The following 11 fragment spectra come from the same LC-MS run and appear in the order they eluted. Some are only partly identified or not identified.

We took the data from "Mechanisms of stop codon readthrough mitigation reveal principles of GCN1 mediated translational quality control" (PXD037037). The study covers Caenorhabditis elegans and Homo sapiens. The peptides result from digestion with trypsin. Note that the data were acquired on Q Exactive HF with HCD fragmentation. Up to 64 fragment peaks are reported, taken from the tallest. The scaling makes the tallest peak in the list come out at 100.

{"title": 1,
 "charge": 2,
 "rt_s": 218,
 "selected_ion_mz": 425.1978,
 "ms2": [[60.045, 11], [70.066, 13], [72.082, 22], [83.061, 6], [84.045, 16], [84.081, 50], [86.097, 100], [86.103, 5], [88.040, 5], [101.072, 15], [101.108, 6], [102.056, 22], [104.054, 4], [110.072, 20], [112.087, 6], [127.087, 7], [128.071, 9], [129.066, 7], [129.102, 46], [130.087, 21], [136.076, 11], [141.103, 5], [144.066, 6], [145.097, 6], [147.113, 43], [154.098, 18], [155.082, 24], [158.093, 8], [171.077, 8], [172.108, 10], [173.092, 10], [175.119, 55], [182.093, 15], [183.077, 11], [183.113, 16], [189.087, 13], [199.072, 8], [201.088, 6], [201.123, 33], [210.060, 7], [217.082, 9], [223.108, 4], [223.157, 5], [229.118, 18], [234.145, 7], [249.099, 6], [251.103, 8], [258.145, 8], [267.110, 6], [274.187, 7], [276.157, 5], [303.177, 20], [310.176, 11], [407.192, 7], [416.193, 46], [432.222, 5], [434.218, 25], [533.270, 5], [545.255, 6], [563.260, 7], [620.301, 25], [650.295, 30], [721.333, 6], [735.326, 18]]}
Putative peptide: QASEC[+57.0215]VR
Assignment confidence: very high
Competing matches: none
Backbone bonds with an ion: 6 of 6
Order taken from the database: none
Peak annotations: 175.12 y(1) | 416.19 p-H2O++ | 650.30 y(5) | 434.22 y(3) | 72.08 immonium V | 102.06 immonium E | 84.05 immonium E-H2O | 101.07 a(1) | 182.09 b(2)-H2O | 60.05 immonium S | 183.08 b(2)-NH3 | 172.11 a(2) | 158.09 y(1)-NH3 | 563.26 y(4) | 274.19 y(2) | 721.33 y(6) | 545.26 y(4)-H2O | 112.09 immonium R-NH3

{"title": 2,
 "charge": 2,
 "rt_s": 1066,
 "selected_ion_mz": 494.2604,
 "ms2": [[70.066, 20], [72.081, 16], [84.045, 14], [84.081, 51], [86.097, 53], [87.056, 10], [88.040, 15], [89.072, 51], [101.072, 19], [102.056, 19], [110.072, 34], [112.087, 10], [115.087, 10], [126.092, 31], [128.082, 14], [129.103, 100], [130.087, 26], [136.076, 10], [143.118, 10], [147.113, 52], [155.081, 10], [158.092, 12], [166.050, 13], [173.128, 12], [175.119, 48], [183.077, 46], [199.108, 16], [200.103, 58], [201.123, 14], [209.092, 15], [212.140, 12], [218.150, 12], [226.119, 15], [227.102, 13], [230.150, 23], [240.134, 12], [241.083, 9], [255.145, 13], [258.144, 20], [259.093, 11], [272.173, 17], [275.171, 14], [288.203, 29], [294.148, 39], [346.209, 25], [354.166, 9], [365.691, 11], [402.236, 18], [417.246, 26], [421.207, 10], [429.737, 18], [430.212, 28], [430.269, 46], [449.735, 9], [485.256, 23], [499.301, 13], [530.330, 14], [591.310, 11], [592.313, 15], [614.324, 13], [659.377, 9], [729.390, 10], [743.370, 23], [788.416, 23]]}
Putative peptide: AQEELAAQK
Assignment confidence: very high
Competing matches: none
Backbone bonds with an ion: 7 of 8
Order taken from the database: A1-Q2
Peak annotations: 129.10 y(1)-H2O | 200.10 b(2) | 86.10 immonium L/I | 147.11 y(1) | 84.08 immonium K-NH3 | 183.08 b(2)-NH3 | 130.09 y(1)-NH3 | 417.25 y(4) | 346.21 y(3) | 788.42 y(7) | 485.26 p-H2O++ | 258.14 y(2)-NH3 | 102.06 immonium E | 101.07 immonium Q | 84.05 immonium E-H2O | 530.33 y(5) | 275.17 y(2) | 449.74 y(8)-H2O++ | 659.38 y(6)

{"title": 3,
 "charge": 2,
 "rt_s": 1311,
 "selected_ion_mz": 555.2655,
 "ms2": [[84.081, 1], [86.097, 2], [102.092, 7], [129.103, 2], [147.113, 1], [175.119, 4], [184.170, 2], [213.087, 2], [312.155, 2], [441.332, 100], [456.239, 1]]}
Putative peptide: none found

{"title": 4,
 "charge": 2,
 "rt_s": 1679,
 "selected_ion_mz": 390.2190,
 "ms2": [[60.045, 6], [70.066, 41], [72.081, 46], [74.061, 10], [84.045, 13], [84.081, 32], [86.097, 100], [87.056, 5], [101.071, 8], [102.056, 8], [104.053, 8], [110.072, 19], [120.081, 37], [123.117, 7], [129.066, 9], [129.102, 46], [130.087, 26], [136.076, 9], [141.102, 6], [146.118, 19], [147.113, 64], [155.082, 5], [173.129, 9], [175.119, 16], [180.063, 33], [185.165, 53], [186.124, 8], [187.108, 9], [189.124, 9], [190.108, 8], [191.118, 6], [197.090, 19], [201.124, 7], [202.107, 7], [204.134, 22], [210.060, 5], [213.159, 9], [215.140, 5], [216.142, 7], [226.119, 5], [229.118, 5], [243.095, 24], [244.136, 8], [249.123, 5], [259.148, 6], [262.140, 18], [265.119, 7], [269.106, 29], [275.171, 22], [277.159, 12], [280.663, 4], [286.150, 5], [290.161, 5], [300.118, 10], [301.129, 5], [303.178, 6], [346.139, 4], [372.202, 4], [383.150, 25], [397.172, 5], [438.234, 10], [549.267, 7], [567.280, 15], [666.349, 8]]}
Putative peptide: LVEYAGK
Assignment confidence: high
Competing matches: none
Backbone bonds with an ion: 6 of 6
Order taken from the database: none
Peak annotations: 86.10 immonium L/I | 147.11 y(1) | 185.17 a(2) | 129.10 y(1)-H2O | 72.08 immonium V | 84.08 immonium K-NH3 | 130.09 y(1)-NH3 | 204.13 y(2) | 275.17 y(3) | 567.28 y(5) | 84.05 immonium E-H2O | 438.23 y(4) | 136.08 immonium Y | 213.16 b(2) | 187.11 y(2)-NH3 | 102.06 immonium E | 666.35 y(6) | 186.12 y(2)-H2O | 549.27 y(5)-H2O

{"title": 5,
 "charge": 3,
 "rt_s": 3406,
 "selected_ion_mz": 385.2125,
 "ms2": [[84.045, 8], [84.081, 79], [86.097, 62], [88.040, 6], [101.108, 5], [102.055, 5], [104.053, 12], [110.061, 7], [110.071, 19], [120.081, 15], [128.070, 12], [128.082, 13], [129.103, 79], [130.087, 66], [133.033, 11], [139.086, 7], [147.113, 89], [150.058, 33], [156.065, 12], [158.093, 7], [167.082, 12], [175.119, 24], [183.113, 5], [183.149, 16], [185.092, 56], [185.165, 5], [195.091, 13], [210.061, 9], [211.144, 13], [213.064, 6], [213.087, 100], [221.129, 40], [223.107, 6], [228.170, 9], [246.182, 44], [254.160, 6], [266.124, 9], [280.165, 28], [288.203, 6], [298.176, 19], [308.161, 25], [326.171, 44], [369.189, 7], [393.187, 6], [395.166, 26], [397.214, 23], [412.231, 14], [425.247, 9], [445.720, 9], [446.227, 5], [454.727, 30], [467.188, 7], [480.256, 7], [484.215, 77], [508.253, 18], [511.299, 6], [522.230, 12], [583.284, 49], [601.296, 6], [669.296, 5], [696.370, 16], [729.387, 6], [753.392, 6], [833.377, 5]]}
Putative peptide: none found

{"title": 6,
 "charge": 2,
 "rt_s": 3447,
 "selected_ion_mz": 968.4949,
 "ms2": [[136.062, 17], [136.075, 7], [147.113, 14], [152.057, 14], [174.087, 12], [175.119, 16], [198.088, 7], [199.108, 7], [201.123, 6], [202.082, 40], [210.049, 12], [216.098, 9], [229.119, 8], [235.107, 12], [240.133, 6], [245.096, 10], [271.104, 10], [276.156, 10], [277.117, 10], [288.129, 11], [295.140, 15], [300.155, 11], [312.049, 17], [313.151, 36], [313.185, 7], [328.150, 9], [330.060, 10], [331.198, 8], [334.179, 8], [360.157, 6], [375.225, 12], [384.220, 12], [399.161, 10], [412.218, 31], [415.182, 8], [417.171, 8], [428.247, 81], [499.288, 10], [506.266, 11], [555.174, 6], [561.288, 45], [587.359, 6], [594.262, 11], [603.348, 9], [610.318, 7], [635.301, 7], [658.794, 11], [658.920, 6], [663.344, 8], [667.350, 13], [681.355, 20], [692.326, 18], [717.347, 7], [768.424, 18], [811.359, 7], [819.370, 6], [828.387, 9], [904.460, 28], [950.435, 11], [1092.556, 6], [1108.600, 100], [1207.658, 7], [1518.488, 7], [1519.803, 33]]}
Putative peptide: NSSQPSQVPAATPTAAPPSK
Assignment confidence: high
Competing matches: none
Backbone bonds with an ion: 9 of 19
Order taken from the database: N1-S2, S3-Q4, P5-Q7, P9-T12, P13-A15, P18-S19
Peak annotations: 1108.60 y(12) | 428.25 y(4) | 202.08 b(2) | 313.15 internal SQP | 1519.80 y(16) | 412.22 internal PSQV | 768.42 y(8) | 295.14 internal SQP-H2O | 147.11 y(1) | 174.09 a(2) | 300.16 internal TPT | 399.16 b(4)-H2O | 271.10 b(3)-H2O | 499.29 y(5) | 828.39 b(8) | 417.17 b(4) | 331.20 y(3) | 313.19 y(3)-H2O | 1207.66 y(13) | 811.36 b(8)-NH3 | 240.13 internal PAA

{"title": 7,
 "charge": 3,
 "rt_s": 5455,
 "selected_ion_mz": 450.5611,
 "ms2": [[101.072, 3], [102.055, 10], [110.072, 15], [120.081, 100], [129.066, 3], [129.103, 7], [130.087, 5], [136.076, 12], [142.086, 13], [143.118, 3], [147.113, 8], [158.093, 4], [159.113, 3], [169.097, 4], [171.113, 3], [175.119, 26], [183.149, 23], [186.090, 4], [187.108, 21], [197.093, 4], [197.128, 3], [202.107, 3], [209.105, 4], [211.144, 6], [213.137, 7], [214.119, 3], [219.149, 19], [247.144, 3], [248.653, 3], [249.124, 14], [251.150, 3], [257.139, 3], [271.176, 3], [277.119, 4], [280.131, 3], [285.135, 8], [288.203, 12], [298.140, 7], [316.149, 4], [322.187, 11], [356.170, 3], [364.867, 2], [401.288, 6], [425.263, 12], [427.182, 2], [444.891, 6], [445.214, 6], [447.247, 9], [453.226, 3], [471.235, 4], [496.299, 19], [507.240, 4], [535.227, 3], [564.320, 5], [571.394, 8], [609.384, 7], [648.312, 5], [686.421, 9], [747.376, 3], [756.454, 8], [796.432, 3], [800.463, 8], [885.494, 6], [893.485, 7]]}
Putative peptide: SSNSM[+15.9949]AFLAHIR
Assignment confidence: high
Competing matches: none
Backbone bonds with an ion: 6 of 11
Order taken from the database: S1-A6
Peak annotations: 120.08 immonium F | 175.12 y(1) | 496.30 y(4) | 110.07 immonium H | 288.20 y(2) | 425.26 y(3) | 322.19 internal LAH | 756.45 y(6) | 213.14 y(3)++ | 609.38 y(5) | 158.09 y(1)-NH3 | 209.11 internal AH | 271.18 y(2)-NH3 | 248.65 y(4)++ | 251.15 internal HI

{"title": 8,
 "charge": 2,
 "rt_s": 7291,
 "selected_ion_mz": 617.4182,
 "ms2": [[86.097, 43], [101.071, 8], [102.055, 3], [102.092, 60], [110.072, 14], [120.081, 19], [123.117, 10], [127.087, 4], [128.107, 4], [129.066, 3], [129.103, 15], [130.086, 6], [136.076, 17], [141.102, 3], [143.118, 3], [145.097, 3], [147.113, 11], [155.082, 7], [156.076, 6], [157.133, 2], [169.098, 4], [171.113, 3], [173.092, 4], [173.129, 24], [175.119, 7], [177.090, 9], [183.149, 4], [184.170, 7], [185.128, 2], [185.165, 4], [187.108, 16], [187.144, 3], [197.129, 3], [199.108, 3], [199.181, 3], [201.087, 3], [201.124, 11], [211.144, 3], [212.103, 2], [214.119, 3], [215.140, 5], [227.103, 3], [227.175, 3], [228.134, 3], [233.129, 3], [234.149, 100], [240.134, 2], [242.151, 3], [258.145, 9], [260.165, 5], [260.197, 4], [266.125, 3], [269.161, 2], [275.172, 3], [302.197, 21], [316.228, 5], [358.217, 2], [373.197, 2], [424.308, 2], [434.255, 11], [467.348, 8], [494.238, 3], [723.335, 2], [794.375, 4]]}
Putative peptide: no confident match

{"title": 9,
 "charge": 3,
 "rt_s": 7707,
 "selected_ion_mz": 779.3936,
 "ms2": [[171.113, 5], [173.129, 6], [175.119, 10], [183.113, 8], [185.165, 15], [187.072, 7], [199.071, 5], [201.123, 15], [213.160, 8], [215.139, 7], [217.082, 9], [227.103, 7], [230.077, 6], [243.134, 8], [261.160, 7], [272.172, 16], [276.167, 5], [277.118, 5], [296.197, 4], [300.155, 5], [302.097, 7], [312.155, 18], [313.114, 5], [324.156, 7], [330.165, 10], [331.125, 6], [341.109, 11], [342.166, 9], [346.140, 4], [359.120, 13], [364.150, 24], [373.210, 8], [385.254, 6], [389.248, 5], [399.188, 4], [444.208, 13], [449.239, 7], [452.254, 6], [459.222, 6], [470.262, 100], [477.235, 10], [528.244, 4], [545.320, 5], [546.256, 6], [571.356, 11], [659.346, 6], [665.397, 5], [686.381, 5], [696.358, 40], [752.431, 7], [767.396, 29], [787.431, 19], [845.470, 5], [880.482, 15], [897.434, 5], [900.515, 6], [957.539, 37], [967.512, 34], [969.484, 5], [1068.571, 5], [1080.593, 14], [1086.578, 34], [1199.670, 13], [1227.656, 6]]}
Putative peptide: no confident match

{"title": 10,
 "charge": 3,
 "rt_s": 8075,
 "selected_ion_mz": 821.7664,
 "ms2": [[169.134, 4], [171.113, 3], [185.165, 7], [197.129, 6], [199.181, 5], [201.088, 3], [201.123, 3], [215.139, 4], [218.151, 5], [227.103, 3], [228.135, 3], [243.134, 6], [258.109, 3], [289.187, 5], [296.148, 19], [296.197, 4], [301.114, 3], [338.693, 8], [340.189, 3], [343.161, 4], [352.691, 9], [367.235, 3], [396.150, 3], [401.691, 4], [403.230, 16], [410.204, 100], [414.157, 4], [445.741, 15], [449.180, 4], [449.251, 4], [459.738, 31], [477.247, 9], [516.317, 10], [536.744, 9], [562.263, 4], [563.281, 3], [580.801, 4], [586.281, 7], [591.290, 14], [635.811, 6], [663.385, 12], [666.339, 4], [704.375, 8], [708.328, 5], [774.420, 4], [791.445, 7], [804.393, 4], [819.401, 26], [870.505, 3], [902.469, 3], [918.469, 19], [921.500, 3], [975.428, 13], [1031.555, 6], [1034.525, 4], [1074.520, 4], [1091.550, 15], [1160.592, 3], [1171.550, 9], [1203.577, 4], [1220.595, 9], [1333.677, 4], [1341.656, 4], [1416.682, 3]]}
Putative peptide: no peptide assigned

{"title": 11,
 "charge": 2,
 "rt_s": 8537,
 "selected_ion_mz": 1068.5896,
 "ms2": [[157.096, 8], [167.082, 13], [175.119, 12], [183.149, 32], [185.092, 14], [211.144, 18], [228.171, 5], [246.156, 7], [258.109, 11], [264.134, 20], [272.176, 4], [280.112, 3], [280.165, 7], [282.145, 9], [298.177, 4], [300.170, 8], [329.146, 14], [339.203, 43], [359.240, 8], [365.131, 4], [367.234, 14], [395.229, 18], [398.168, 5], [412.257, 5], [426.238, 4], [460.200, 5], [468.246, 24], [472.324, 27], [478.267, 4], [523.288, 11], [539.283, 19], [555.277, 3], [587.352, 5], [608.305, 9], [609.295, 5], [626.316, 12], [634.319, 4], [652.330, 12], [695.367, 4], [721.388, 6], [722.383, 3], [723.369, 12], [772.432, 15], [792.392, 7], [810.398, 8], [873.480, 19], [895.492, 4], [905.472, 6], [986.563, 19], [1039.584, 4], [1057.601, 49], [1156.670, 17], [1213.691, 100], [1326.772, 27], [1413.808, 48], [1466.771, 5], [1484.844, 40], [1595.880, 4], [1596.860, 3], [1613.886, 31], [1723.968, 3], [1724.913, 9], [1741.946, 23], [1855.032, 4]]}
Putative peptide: not identified